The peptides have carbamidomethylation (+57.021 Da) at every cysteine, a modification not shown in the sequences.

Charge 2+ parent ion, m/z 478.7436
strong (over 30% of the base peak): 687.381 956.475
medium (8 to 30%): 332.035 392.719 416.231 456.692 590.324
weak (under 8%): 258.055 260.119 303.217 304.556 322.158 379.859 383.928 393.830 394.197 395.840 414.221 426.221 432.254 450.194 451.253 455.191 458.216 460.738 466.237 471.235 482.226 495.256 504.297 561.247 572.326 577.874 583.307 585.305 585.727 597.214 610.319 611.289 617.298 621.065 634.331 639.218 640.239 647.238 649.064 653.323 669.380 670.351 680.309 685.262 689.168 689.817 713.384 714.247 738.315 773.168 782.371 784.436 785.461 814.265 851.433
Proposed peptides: {"DGPPSAEKR": 0.99}
Intensity explained: 39% | Protein match: Probable coniferyl aldehyde dehydrogenase (calB, Q9A777) | Organism: Caulobacter vibrioides
Marked peaks:
303.22  y2
432.25  y3
590.32  y5
687.38  y6
784.44  y7
392.72  y7²⁺
782.37  b8
572.33  y5-H2O
669.38  y6-H2O
670.35  y6-NH3
482.23  internal-PPSAE
610.32  internal-PPSAEK

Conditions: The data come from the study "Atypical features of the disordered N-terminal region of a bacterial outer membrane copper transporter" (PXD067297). The sample material stems from Caulobacter vibrioides NA1000. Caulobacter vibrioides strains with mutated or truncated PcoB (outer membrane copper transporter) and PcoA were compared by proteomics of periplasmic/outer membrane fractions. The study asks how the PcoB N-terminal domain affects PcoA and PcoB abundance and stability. Conditions of this sample: strain: NA1000; medium: PYE. Proteins were cut into peptides with trypsin. Measured on timsTOF Pro.